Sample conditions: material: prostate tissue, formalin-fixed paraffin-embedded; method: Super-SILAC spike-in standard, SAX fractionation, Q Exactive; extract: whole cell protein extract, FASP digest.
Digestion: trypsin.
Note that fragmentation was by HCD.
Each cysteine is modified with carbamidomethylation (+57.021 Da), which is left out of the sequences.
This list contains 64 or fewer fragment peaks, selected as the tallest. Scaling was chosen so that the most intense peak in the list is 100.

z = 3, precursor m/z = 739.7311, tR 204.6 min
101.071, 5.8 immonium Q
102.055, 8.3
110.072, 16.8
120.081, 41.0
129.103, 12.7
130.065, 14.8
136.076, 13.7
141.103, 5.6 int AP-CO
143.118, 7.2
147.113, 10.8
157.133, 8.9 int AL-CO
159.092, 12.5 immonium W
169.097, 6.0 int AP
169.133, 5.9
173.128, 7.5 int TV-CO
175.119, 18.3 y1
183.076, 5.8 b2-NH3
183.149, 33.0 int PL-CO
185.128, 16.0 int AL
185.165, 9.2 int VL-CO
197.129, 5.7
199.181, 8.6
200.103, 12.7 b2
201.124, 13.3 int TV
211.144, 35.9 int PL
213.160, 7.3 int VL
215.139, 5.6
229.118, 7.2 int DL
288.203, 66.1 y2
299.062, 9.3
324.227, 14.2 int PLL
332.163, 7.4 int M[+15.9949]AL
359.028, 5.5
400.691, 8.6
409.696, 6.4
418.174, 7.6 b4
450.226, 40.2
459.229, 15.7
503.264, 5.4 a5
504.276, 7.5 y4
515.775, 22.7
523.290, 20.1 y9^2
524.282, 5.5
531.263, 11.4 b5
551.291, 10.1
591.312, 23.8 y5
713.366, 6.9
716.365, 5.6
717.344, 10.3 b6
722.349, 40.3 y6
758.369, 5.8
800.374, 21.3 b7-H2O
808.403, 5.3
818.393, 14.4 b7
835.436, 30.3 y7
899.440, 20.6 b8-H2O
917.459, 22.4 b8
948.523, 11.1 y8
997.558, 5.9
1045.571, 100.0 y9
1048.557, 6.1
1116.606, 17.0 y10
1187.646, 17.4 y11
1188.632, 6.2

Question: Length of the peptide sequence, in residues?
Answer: It has 20 residues.

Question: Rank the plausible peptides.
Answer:
* AQM[+15.9949]ALWTVLAAPLLMSTDLR: almost certain, 99%

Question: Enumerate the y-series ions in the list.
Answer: y1, y2, y4, y5, y6, y7, y8, y9, y10 and y11.

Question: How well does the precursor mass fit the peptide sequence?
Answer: Against the calculated m/z of 739.7305, the error is +0.8 ppm.

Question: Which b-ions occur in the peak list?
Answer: b2, b4, b5, b6, b7 and b8.